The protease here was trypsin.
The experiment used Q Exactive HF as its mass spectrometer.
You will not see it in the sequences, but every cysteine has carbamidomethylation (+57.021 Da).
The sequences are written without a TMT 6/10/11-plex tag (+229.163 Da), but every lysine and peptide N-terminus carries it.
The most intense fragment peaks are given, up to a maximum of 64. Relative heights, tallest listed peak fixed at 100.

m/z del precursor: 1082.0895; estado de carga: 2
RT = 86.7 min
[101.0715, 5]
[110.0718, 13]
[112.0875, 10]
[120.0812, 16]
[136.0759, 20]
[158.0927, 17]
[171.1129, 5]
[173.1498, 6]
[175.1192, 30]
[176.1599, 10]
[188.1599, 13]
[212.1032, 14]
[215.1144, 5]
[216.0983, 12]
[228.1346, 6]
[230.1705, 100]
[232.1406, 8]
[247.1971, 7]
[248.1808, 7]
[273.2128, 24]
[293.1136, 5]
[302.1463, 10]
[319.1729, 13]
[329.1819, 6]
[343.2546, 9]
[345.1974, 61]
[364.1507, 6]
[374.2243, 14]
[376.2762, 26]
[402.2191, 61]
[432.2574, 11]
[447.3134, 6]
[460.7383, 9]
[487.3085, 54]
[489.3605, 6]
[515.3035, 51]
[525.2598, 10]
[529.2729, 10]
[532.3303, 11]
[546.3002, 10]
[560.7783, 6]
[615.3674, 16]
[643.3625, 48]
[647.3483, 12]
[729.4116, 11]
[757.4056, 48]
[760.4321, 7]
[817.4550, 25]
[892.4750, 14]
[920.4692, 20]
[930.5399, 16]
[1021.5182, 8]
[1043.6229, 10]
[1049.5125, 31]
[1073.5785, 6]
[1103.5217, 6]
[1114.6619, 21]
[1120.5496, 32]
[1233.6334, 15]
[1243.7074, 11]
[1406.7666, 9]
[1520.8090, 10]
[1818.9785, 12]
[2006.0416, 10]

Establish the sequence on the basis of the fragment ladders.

Precursor m/z = 1082.0895, charge = 2+, neutral mass = 2162.164 Da.

y-ion ladder, read starting at the C-terminus, from H2O plus a proton (19.018):
y1 175.1192: +156.1014 = R
y2 232.1406: +57.0214 = G
y3 319.1729: +87.0323 = S
y4 432.2574: +113.0845 = L/I
y5 546.3002: +114.0428 = N
y6 647.3483: +101.0481 = T
y7 760.4321: +113.0838 = L/I
y8 817.4550: +57.0229 = G
y9 930.5399: +113.0849 = L/I
y10 1043.6229: +113.0830 = L/I
y11 1114.6619: +71.0390 = A
y12 1243.7074: +129.0455 = E
y13 1406.7666: +163.0592 = Y
y14 1520.8090: +114.0424 = N
y 1818.9785: +298.1695 = residues left unassigned
From the last y ion to the whole peptide (MH+): 344.19 = D with the terminal +229.16

b series, N-terminal end first, starting from the mass of a proton (1.007):
b1 345.1974: +344.1901 = D with the terminal +229.16
b2 402.2191: +57.0217 = G
b3 515.3035: +113.0844 = L/I
b4 643.3625: +128.0590 = Q
b5 757.4056: +114.0431 = N
b6 920.4692: +163.0636 = Y
b7 1049.5125: +129.0433 = E
b8 1120.5496: +71.0371 = A
b9 1233.6334: +113.0838 = L/I

So the match is DGLQNYEALLGLTNLSGR, and its mass works out to 2162.153 Da. Note that the steps do not separate L from I.

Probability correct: 99%
Fragment annotation: 175.1192 y1, 232.1406 y2, 319.1729 y3, 432.2574 y4, 546.3002 y5, 647.3483 y6, 760.4321 y7, 817.4550 y8, 930.5399 y9, 1043.6229 y10, 1114.6619 y11, 1243.7074 y12, 1406.7666 y13, 1520.8090 y14, 1818.9785 y17, 345.1974 b1, 402.2191 b2, 515.3035 b3, 643.3625 b4, 757.4056 b5, 920.4692 b6, 1049.5125 b7, 1120.5496 b8, 1233.6334 b9, 158.0927 y1-NH3, 215.1144 y2-NH3, 302.1463 y3-NH3, 529.2729 y5-NH3, 1103.5217 b8-NH3, 374.2243 a2, 487.3085 a3, 615.3674 a4, 729.4116 a5, 892.4750 a6, 1021.5182 a7, 1073.5785 precursor-NH3^2, 171.1129 internal-GL, 216.0983 internal-TN, 228.1346 internal-NL, 293.1136 internal-YE, 329.1819 internal-LTN, 364.1507 internal-YEA, 101.0715 Imm-Q, 112.0875 Imm-R-NH3, 136.0759 Imm-Y, 230.1705 intact tag